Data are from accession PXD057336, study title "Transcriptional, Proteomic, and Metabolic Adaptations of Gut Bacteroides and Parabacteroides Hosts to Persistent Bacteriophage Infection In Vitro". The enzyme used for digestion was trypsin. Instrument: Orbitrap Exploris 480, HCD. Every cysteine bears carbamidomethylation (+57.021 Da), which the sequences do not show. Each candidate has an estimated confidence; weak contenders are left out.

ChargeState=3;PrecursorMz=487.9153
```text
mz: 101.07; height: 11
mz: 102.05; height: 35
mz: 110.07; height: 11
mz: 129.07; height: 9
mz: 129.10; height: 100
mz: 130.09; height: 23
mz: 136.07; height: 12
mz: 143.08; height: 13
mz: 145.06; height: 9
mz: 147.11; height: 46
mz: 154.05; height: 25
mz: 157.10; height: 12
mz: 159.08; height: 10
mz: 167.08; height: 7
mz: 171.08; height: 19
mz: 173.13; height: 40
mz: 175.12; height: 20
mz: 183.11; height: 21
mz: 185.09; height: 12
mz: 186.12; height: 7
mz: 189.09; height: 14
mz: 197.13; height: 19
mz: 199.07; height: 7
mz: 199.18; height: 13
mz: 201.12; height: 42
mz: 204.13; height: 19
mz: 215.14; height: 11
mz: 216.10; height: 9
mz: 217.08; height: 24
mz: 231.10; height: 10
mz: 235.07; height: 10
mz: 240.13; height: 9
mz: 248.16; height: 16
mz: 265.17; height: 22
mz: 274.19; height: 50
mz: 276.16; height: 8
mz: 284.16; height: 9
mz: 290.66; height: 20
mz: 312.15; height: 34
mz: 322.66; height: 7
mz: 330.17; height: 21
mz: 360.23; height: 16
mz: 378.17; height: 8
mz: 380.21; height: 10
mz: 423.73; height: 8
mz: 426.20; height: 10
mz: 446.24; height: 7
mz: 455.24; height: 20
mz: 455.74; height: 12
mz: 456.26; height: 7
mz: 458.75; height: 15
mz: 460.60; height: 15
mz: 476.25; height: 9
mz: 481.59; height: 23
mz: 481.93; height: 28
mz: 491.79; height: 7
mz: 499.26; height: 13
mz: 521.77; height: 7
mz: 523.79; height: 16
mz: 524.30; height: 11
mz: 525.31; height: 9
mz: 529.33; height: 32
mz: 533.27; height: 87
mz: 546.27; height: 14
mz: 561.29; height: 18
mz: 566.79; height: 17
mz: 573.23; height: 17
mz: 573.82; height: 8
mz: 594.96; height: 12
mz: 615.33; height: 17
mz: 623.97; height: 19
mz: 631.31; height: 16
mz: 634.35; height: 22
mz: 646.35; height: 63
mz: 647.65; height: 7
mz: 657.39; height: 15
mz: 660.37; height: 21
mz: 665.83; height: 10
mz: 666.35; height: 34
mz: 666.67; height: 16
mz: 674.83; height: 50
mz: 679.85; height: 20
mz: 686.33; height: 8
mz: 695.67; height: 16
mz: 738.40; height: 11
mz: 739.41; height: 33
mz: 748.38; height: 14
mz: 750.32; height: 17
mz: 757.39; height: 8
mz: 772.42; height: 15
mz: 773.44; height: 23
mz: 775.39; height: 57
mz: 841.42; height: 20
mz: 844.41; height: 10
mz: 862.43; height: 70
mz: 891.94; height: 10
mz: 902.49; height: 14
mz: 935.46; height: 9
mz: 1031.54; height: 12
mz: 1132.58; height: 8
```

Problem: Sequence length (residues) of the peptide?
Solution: The peptide has 12 residues.

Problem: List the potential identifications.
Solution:
1. ISETEELVEREK | highly likely, 90%

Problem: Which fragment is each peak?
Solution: 102.05 immonium E | 129.10 y1-H2O | 130.09 y1-NH3 | 147.11 y1 | 173.13 a2 | 183.11 b2-H2O | 201.12 b2 | 276.16 y2 | 312.15 b3-H2O | 330.17 b3 | 566.79 y9^2+ | 631.31 y10^2+ | 660.37 y5 | 665.83 y11-H2O^2+ | 674.83 y11^2+ | 773.44 y6 | 902.49 y7 | 1031.54 y8 | 1132.58 y9

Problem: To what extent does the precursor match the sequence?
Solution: The theoretical m/z is 487.9192, which gives an error of -8.0 ppm.

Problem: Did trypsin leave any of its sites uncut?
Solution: n = 1; after R10.

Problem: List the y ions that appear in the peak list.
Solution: y1, y2, y5, y6, y7, y8, y9, y10 and y11.